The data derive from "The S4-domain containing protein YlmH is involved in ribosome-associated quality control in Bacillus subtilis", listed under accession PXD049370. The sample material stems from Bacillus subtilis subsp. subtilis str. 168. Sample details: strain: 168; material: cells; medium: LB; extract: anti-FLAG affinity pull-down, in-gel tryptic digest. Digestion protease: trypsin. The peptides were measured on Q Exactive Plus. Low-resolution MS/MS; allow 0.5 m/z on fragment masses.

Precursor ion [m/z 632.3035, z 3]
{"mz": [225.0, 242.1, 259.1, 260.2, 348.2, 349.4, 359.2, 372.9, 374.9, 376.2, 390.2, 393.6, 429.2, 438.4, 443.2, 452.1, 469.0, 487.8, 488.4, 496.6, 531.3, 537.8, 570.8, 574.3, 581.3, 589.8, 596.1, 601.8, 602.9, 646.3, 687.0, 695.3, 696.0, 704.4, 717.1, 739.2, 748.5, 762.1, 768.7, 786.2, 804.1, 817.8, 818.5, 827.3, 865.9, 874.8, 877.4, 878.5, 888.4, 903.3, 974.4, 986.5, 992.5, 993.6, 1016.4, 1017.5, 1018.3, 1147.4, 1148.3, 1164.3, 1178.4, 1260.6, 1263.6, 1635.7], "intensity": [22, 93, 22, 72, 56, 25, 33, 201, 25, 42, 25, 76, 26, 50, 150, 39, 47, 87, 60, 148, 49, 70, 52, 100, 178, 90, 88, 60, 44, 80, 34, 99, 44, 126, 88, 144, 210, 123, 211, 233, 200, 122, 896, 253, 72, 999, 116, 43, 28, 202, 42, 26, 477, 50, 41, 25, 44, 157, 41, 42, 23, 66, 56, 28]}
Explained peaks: 225.0 b2-NH3 | 242.1 b2 | 260.2 y2 | 359.2 y3 | 374.9 y6²⁺ | 443.2 b8-H2O²⁺ | 487.8 y8-H2O²⁺ | 496.6 y8²⁺ | 574.3 b10²⁺ | 589.8 y10²⁺ | 695.3 b12-H2O²⁺ | 704.4 b12²⁺ or y12-H2O²⁺ | 717.1 b6 | 748.5 y6 | 762.1 y13²⁺ | 768.7 b13²⁺ | 786.2 b7-H2O | 804.1 b7 | 818.5 b14²⁺ | 827.3 y14²⁺ | 865.9 b15-H2O²⁺ | 874.8 b15²⁺ | 877.4 y7 | 878.5 y7 M+1 | 903.3 b8 | 974.4 y8-H2O | 992.5 y8 | 993.6 y8 M+1 | 1018.3 b9 | 1147.4 b10 | 1148.3 b10 M+1 | 1260.6 b11
Peptide call: IQMPSC(cam)SVDELM(ox)EVIK (near certain)
Elemental formula: C79H135N19O28S3
Calculated mass: 1893.8886 Da
Mass error: +0.0 ppm
Explained intensity: 75%
Backbone bonds with an ion: 11 of 15
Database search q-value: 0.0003
Source protein: DNA topoisomerase 4 subunit A (parC, Q45066)
Taxon: Bacillus subtilis
Order not fixed by the main ion series: I1-Q2, P4-C6, M12-E13